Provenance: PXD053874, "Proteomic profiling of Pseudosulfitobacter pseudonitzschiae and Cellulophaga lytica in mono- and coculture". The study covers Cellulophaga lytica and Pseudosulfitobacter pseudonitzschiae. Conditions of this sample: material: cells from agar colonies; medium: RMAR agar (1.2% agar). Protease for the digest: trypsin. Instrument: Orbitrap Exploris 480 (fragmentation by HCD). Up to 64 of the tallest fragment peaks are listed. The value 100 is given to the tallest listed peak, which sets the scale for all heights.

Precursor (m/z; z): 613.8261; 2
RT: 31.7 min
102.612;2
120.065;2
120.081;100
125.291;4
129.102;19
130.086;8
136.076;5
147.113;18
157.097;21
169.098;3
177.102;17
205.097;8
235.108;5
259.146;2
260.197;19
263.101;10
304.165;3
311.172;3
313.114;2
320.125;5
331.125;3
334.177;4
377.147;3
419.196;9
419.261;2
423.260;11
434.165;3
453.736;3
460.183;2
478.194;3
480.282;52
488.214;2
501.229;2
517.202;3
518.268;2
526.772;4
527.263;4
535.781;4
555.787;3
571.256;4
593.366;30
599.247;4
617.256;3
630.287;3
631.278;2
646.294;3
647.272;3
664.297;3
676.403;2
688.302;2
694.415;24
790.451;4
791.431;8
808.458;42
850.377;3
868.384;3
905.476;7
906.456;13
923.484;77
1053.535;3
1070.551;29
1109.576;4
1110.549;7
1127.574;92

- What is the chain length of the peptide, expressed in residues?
  11 residues.

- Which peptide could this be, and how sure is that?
  1) VGFDNTIGYLK (85%)
2) VGFDNTLGYLK (15%)

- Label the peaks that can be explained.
  - y1, 147.113
- y2, 260.197
- y3, 423.260
- y4, 480.282
- y5, 593.366
- y6, 694.415
- y7, 808.458
- y8, 923.484
- y9, 1070.551
- y9²⁺, 535.781
- y10, 1127.574
- b2, 157.097
- b3, 304.165
- b4, 419.196
- y1-NH3, 130.086
- y6-H2O, 676.403
- y7-H2O, 790.451
- y7-NH3, 791.431
- y8-H2O, 905.476
- y8-NH3, 906.456
- y8-NH3²⁺, 453.736
- y9-NH3, 1053.535
- y9-H2O²⁺, 526.772
- y9-NH3²⁺, 527.263
- y10-NH3, 1110.549
- b6-NH3, 617.256
- a2, 129.102
- int. GF-CO, 177.102
- int. GF, 205.097
- int. FD-CO, 235.108
- int. FD, 263.101
- int. DNT-H2O, 313.114
- int. GFD, 320.125
- int. DNT, 331.125
- int. IGY, 334.177
- int. FDN, 377.147
- int. GFDN, 434.165
- int. FDNT, 478.194
- F immonium, 120.081
- Y immonium, 136.076

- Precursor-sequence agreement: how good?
  m/z (calc) = 613.8244; error = +2.7 ppm.

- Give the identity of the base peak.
  m/z 120.081, ion F immonium, the immonium ion of phenylalanine.

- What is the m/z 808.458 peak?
  For m/z 808.458, the assignment is y7: the last 7 residues (NTIGYLK), charge 1+.